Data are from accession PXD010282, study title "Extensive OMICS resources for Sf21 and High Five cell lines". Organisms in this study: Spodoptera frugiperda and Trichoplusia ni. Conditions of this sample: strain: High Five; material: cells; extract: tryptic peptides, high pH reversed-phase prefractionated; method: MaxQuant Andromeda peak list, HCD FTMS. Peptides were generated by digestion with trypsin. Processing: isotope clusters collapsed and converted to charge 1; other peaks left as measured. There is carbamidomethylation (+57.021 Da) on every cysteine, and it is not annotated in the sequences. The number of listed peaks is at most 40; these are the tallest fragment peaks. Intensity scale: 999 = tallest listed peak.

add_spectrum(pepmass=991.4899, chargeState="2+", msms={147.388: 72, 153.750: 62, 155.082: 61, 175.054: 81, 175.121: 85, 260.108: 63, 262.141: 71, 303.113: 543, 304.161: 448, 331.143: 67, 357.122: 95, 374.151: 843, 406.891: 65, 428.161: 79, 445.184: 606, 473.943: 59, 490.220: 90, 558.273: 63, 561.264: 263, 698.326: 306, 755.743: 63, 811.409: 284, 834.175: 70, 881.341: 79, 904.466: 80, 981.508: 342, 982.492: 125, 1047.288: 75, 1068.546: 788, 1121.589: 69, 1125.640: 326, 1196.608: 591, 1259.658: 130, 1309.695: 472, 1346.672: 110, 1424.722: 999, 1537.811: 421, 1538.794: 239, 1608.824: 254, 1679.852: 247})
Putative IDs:
#1 (carb)-MQAALDLQSGILHAADER [85%]
PTMs: carbamylation on the N-terminus | Formula: C82H136N26O29S | Calculated mass: 1980.9687 Da | Error: -1.8 ppm | Intensity explained: 83% | Bond coverage: 15 of 17 | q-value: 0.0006
Peaks accounted for: 1424.72 is y13, 374.15 is b3, 1068.55 is y10, 445.18 is b4, 1196.61 is y11, 303.11 is b2, 1309.70 is y12, 304.16 is y2, 1537.81 is y14, 981.51 is y9, 698.33 is y6, 811.41 is y7, 561.26 is y5, 1608.82 is y15, 1679.85 is y16, 982.49 is precursor-H2O^2+, 357.12 is b3-NH3, 490.22 is y4, 175.12 is y1, 175.05 is b1, 904.47 is y17^2+, 428.16 is b4-NH3, 558.27 is b5